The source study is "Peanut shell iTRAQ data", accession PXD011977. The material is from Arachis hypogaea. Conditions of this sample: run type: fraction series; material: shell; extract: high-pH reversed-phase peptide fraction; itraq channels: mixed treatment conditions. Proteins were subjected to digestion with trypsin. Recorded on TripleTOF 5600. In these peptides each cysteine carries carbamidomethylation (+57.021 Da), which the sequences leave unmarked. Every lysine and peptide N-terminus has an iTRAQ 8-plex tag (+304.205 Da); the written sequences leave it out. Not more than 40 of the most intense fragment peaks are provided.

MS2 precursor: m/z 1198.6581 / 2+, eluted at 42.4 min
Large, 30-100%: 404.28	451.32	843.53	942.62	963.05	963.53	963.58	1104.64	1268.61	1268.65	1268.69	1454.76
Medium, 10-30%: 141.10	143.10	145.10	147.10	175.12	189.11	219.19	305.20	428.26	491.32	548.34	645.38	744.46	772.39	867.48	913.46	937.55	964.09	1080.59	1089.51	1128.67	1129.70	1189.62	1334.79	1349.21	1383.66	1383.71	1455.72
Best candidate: VSGPVVVADGMAGAAMYELVR (fairly confident)
Modified residues: only the fixed ones
Chemical formula: C98[13C]7H174N27[15N]O31S2
Explained intensity: 30%
Cleavages seen: 9 of 20
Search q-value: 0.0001
Protein: V-type proton ATPase catalytic subunit A (Ahy_A04g021649, A0A445DLJ6)
Protein positions: 111-131
What each peak is: y1 = 175.12, b1 = 404.28, b2 = 491.32, b3 = 548.34, b4 = 645.38, b5 = 744.46, b6 = 843.53, b9 = 1128.67, precursor-H2O^2+ = 1189.62, y12 = 1268.61, y13 = 1383.66